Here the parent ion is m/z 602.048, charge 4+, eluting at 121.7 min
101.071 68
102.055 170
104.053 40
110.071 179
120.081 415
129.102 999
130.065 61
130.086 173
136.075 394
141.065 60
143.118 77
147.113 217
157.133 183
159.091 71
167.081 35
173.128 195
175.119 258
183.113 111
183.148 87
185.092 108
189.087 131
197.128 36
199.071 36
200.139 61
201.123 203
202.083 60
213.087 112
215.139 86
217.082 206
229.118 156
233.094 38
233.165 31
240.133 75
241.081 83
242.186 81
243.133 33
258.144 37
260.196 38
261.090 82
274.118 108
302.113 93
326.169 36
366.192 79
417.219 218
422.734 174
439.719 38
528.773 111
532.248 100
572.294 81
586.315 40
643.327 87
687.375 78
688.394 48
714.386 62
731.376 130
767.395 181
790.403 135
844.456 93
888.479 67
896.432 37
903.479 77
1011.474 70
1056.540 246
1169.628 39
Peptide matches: {"ISEMEEELKM[+15.9949]LPDLKADNQR": "55%", "ISEM[+15.9949]EEELKMLPDLKADNQR": "30%"}
Source protein: Protein phosphatase 1 regulatory subunit 12A (PPP1R12A, O14974)
Protein's organism: Homo sapiens
Peak annotations, assuming the first: 101.071 [Imm-Q], 102.055 [Imm-E], 104.053 [Imm-M], 173.128 [a2], 175.119 [y1], 183.113 [b2-H2O], 201.123 [b2], 326.169 [internal LPD], 366.192 [y6²⁺], 417.219 [y3], 422.734 [y7²⁺], 528.773 [y9²⁺], 532.248 [y4], 731.376 [y6], 844.456 [y7], 1056.540 [y9], 1169.628 [y10]

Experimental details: The biological material was derived from Homo sapiens. The sample: material: primary fibroblasts; treatment: untreated control; extract: nuclear protein fraction; method: LC-MS/MS Q Exactive, data-dependent, label-free. Proteins were digested with trypsin. Precursor fragmentation: HCD.